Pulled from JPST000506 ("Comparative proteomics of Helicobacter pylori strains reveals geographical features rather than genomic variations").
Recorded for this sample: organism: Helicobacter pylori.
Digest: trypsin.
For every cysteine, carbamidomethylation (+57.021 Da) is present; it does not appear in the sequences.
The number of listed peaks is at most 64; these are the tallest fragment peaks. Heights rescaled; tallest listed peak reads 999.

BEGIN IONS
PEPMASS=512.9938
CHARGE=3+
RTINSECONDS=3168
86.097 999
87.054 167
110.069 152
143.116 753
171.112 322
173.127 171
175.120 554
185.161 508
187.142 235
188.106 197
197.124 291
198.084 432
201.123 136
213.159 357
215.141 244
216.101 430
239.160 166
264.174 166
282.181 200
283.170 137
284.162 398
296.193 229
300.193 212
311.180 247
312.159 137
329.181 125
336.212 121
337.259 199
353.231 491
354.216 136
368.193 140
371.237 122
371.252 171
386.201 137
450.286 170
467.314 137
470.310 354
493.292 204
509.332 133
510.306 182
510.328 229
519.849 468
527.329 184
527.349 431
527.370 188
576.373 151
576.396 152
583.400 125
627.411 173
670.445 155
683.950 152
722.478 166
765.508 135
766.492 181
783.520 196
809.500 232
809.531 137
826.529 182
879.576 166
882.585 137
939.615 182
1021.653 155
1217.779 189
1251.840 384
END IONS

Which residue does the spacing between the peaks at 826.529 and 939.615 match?
The distance between the peaks is 113.086, which fits the residue mass of leucine or isoleucine (L/I), 113.084.

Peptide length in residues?
14 amino acid residues.

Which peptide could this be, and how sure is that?
  GLNTIVLSLVPVRR 0.99

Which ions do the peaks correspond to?
ion	m/z
imm L/I	86.10
a2	143.12
b2	171.11
y1	175.12
y4^2+	264.17
internal-VLS-H2O	282.18
internal-VLS	300.19
internal-LNT	329.18
internal-PVR	353.23
b4-H2O	368.19
b4	386.20
y8^2+	470.31
y4-H2O	509.33
y4-NH3	510.31
y9^2+	519.85
y4	527.35
y10^2+	576.40
y6-NH3	722.48
y7-NH3	809.50
y7	826.53
y8	939.62
y9-NH3	1021.65

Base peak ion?
The peak at m/z 86.097 is imm L/I: the immonium ion of leucine or isoleucine.

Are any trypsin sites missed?
The number of missed sites is 1: after R13.

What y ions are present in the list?
y1, y4, y7, y8, y9 and y10.